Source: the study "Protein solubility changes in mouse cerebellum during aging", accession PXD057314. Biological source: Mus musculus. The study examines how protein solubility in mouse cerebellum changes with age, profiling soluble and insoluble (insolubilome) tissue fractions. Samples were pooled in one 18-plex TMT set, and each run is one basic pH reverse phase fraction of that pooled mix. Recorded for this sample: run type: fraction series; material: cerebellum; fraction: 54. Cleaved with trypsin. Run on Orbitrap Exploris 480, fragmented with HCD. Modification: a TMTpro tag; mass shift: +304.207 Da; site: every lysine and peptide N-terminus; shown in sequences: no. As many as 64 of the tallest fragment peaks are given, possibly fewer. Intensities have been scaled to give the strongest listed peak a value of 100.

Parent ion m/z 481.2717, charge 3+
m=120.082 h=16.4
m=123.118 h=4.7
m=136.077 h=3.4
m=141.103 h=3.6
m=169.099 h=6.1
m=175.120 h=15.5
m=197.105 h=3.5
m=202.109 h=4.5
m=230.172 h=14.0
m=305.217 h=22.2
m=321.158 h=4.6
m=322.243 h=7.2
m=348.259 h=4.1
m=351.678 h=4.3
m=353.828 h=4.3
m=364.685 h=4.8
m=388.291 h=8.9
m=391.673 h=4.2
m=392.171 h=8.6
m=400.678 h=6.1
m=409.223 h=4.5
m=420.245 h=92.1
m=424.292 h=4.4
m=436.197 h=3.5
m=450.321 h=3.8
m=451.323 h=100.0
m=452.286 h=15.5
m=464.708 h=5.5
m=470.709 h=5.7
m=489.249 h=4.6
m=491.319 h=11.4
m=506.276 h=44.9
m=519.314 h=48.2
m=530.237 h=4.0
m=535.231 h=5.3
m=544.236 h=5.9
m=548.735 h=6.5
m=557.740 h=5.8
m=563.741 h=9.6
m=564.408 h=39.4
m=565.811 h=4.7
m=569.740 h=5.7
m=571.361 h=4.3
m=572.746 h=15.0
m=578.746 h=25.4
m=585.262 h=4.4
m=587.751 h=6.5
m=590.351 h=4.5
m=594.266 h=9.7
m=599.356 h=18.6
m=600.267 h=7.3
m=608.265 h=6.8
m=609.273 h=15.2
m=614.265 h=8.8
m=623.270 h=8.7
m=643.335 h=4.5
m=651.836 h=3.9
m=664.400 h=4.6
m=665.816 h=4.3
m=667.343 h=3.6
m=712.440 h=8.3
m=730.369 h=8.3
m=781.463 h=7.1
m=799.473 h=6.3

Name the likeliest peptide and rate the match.
FFLSHPAYR - almost certain

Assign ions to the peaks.
120.082: F immonium, 136.077: Y immonium, 175.120: y1, 305.217: whole tag, 321.158: y2-NH3, 409.223: y3, 424.292: a1, 452.286: b1, 489.249: y4-NH3, 506.276: y4, 571.361: a2, 599.356: b2, 643.335: y5, 712.440: b3, 730.369: y6, 781.463: b4-H2O, 799.473: b4

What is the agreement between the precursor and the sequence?
Calculated m/z: 481.2686; error: +6.5 ppm.

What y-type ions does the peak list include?
y1, y3, y4, y5 and y6.

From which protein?
Dynamin-2 (Dnm2, P39054), residues 258 to 266; number of other genes with the same peptide: 1.